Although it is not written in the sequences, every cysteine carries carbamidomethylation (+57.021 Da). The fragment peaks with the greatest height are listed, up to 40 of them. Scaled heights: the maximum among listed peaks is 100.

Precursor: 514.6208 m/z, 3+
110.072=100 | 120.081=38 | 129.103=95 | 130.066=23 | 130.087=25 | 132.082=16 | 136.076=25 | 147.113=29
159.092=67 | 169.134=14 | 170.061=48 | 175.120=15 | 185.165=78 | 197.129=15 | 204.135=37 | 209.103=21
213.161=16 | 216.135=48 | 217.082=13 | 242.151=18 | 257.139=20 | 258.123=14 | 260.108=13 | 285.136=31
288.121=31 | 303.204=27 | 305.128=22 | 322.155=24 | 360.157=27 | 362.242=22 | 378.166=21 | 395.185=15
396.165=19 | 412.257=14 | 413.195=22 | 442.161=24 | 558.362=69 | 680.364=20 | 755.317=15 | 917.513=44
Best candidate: VLQFHPFDPVSKK
Probability correct: 90%
Modified residues: none
Theoretical neutral mass: 1540.8402 Da
Mass error: +0.2 ppm
Matched intensity: 47%
Bonds covered: 5 of 12
Order not fixed by the main ion series: V1-L2, Q3-H5, P6-D8, P9-V10, S11-K12
Fragment matches:
immonium H	110.072
immonium F	120.081
y1-H2O	129.103
y1-NH3	130.087
y1	147.113
a2	185.165
b2	213.161
internal PFD	360.157
y3	362.242
internal PVSK	412.257
internal QFH	413.195
y5	558.362
y8	917.513

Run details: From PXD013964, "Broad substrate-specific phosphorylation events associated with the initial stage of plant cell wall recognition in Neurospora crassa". Source organism: Neurospora crassa. The sample: strain: FGSC 2489; genotype: wild type; medium: Vogel's salts, pre-grown on 2% sucrose; treatment: cellobiose; dose: 0.5%; time: 2 minute. The proteins were cleaved with trypsin. Analysis was carried out on Q Exactive.